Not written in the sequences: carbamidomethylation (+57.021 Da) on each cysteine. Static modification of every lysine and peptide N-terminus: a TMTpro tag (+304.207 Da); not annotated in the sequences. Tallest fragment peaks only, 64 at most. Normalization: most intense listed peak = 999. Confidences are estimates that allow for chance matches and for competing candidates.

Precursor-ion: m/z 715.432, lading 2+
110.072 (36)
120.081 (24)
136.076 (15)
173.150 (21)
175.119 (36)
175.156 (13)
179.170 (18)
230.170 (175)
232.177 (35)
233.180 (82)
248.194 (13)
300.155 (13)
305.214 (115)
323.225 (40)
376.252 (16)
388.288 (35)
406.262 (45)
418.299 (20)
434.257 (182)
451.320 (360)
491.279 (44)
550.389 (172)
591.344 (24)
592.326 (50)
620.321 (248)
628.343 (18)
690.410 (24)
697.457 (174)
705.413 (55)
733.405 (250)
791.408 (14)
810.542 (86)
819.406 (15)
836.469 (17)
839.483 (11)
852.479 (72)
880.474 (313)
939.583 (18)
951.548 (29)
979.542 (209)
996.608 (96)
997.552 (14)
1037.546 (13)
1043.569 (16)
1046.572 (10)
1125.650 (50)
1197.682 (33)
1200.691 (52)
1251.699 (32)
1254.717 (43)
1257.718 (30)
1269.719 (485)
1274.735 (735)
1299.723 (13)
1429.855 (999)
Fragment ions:
- imm. F, 120.081
- GEL internal, 300.155
- intact tag, 305.214
- a1, 406.262
- b1, 434.257
- y1, 451.320
- b2, 491.279
- y2, 550.389
- a3, 592.326
- b3, 620.321
- y3, 697.457
- a4, 705.413
- b4, 733.405
- y4, 810.542
- a5, 852.479
- b5, 880.474
- y5, 939.583
- a6, 951.548
- b6, 979.542
- y6, 996.608
- p, 1429.855
Rank 1: EGELFVK - high
Molecular formula: C54[13C]14H110N10[15N]4O18 | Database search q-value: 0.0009 | Protein: Malonate--CoA ligase ACSF3, mitochondrial (ACSF3, A0A9F5MUZ1) | Residues: 453-459 | Stretches of unproven order: none

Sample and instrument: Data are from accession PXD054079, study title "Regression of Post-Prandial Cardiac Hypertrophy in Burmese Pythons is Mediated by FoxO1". Organism: Python bivittatus. The sample: material: heart ventricle tissue; mixed: pooled feeding timepoints (TMT multiplex). Proteolysis was carried out with trypsin. The peptides were measured on Q Exactive HF-X. The software merged each recognised isotope cluster into one peak at charge 1.